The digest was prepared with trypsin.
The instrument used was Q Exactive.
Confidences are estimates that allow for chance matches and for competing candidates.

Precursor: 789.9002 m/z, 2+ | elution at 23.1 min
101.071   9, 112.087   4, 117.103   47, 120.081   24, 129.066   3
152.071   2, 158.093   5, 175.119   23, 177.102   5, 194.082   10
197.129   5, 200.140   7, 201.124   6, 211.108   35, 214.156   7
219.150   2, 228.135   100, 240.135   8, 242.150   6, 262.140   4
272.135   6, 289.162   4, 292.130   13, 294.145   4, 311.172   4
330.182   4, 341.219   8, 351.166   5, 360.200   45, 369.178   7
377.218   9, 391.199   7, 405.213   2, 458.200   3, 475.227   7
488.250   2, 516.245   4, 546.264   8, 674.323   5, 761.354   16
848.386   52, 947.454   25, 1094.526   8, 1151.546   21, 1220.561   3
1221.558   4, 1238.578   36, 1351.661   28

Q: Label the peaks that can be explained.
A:
175.12 → y1 +R
289.16 → y2 +N
360.20 → y3 +A
475.23 → y4 +D
546.26 → y5 +A
674.32 → y6 +Q
761.35 → y7 +S
848.39 → y8 +S
947.45 → y9 +V
1094.53 → y10 +F
1151.55 → y11 +G
1238.58 → y12 +S
1351.66 → y13 +L
228.14 → b2 +VQ
341.22 → b3 +L
158.09 → y1-NH3
272.14 → y2-NH3
458.20 → y4-NH3
1220.56 → y12-H2O
1221.56 → y12-NH3
211.11 → b2-NH3
200.14 → a2
201.12 → LS internal
214.16 → QL-CO internal
242.15 → QL internal
292.13 → SGF internal
391.20 → SGFV internal
405.21 → LSGF internal
101.07 → Imm-Q
112.09 → Imm-R-NH3
120.08 → Imm-F

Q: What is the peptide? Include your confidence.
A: VQLSGFVSSQADANR
Match confidence: very high, 99%

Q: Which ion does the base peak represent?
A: What appears at m/z 228.135 is b2, namely the first 2 residues (VQ), charge 1+.

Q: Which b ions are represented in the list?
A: b2 and b3.